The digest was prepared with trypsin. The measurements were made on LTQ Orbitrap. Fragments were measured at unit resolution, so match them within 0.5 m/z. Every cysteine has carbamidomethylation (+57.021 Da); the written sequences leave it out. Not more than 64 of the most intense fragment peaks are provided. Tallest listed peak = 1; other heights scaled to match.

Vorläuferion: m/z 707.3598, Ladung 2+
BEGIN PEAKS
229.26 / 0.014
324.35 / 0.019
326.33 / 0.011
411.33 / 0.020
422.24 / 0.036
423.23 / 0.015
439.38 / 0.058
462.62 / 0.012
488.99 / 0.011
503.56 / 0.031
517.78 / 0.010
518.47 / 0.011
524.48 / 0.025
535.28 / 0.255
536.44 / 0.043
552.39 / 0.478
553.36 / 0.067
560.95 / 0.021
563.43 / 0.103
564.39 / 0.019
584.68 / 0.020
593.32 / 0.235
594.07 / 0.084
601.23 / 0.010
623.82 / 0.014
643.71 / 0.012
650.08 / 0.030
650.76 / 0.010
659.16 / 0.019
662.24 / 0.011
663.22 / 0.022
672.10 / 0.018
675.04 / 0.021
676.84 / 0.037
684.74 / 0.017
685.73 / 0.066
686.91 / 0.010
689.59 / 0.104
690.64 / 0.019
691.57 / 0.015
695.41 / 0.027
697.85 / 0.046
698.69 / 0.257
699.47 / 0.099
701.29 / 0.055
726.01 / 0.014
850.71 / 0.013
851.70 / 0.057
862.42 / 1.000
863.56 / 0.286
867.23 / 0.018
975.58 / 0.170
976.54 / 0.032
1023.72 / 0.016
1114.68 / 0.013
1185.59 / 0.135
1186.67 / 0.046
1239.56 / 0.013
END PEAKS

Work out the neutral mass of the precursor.
1412.705 Da, found by subtracting 1.00728 from the m/z and multiplying the difference by 2.

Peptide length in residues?
Length: 12 residues.

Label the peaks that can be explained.
- y4, 563.43
- y7 +PSD, 862.42
- y8 +L, 975.58
- y10 +PI, 1185.59
- y10^2+, 593.32
- b4, 439.38
- b5 +L, 552.39
- b8 +PSD, 851.70
- b4-17, 422.24
- b5-17, 535.28
- a4, 411.33
- a5, 524.48
- precursor-18^2+, 698.69
- b5-17 M+1, 536.44
- b5 M+1, 553.36
- y4 M+1, 564.39
- y7 M+1, 863.56
- y8 M+1, 976.54
- y10 M+1, 1186.67

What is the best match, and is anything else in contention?
NNPILPSDPYQR - 99%

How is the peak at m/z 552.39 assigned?
The signal at m/z 552.39 is annotated b5: the first 5 residues (NNPIL), charge 1+.

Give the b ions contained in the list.
b4, b5 and b8.

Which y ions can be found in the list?
y4, y7, y8 and y10.

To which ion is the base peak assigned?
What appears at m/z 862.42 is y7, namely the last 7 residues (PSDPYQR), charge 1+.